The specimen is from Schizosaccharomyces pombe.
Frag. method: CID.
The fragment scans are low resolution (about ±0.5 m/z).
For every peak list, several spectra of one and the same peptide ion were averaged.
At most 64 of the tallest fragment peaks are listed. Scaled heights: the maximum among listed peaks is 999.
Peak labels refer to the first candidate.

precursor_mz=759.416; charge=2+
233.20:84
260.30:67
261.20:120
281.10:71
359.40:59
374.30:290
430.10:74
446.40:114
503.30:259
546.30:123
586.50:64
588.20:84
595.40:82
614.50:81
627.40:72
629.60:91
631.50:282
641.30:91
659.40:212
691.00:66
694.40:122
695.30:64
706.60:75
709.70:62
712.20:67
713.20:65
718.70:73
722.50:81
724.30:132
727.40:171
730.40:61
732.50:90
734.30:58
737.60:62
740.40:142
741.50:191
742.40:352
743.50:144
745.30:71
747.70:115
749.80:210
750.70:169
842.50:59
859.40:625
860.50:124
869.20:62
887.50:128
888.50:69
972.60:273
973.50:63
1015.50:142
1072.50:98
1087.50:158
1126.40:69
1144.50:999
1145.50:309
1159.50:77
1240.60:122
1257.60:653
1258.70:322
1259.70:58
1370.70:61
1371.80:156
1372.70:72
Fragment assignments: y(2) at 260.30 | y(3) at 359.40 | y(4) at 446.40 | y(5) at 503.30 | y(6) at 631.50 | y(8) at 859.40 | y(9) at 972.60 | y(10) at 1087.50 | y(11) at 1144.50 | y(12) at 1257.60 | y(12)(2+) at 629.60 | y(13) at 1370.70 | b(2) at 261.20 | b(3) at 374.30 | b(5) at 546.30 | b(6) at 659.40 | b(8) at 887.50 | b(9) at 1015.50 | b(10) at 1072.50 | b(11) at 1159.50 | b(13) at 1371.80 | y(6)-17 at 614.50 | y(8)-17 at 842.50 | b(6)-18 at 641.30 | b(7)-18 at 740.40 | a(2) at 233.20 | a(7) at 730.40 | b(12)-18 or y(12)-17 at 1240.60 | y(8) M+1 at 860.50 | b(8) M+1 at 888.50 | y(9) M+1 at 973.50 | y(11) M+1 at 1145.50 | b(13) M+1 at 1372.70
Ranked matches:
* M[Oxidation]ILGDLVEQGSVLK	confident
PTMs: oxidation on M1
Formula: C66H116N16O22S
Intensity explained: 65%
Residues the ladder does not order: V7-E8